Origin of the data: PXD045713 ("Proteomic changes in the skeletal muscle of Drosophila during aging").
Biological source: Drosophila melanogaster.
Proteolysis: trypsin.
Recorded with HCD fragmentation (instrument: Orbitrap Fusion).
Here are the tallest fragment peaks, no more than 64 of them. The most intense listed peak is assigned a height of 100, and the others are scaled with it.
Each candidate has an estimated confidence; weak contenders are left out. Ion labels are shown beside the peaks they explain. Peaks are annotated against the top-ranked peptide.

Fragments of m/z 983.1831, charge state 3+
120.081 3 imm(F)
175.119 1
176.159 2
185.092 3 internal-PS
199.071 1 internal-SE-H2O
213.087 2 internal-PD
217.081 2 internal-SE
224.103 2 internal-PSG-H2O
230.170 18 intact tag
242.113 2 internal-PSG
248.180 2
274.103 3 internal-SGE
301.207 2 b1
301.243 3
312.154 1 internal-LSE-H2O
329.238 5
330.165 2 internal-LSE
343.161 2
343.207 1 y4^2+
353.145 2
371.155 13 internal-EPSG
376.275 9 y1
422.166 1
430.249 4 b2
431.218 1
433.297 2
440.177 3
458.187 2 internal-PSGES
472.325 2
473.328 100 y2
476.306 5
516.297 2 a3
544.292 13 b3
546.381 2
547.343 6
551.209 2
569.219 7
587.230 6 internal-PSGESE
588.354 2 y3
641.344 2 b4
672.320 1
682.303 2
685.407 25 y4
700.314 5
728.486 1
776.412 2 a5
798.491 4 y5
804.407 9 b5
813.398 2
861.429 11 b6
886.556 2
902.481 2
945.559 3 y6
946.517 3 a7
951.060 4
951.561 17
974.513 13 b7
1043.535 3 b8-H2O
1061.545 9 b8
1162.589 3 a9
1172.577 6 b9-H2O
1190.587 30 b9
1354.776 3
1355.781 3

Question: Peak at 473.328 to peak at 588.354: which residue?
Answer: Taking the difference yields 115.026, in agreement with aspartate (D), residue mass 115.027.

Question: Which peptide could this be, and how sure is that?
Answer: (+229.16)-AENPYGLSEPSGESELLFIPDPK(+229.16)
Confidence: 0.99
Alternative assignments: none close